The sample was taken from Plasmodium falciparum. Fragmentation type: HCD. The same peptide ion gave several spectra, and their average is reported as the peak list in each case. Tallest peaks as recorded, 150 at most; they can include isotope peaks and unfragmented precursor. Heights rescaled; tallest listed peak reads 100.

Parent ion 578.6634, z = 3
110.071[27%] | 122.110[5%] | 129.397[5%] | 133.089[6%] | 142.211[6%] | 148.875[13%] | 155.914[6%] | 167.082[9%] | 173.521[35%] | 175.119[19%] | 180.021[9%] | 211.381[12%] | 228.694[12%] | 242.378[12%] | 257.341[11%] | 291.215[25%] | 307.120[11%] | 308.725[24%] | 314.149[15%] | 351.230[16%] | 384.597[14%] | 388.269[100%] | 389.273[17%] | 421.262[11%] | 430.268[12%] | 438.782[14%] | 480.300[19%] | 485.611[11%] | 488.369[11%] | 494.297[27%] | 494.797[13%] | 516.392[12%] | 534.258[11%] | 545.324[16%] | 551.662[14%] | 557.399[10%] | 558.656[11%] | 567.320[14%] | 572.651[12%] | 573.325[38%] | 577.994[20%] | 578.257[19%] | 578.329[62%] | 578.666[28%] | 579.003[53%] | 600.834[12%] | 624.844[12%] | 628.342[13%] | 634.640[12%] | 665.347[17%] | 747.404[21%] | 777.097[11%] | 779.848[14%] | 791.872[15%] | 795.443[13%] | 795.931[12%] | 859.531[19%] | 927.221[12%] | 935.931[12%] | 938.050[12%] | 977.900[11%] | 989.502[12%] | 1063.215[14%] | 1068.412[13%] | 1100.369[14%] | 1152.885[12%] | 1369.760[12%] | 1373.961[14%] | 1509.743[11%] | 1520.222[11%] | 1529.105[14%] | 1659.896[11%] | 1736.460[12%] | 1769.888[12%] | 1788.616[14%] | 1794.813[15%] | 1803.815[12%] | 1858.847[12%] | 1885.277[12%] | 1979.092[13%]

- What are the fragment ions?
  291.215 y1, 388.269 y2, 747.404 y5, 989.502 y7, 859.531 b5, 430.268 b5 2+, 494.297 b6 2+, 628.342 y4-H2O, 421.262 b5-H2O 2+, 600.834 b8-NH3 2+, 665.347 b9-NH3 2+, 578.666 prec 3+, 389.273 y2 iso1, 494.797 b6 2+ iso1, 579.003 prec 3+ iso1

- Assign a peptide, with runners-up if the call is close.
  [+144.1021]-K[+144.1021]NLTNQTEEPK[+144.1021]
Conf.: 99%

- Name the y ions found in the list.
  y1, y2, y5 and y7.

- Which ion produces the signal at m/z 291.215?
  The m/z 291.215 peak is y1, meaning the last residue (K), charge 1+.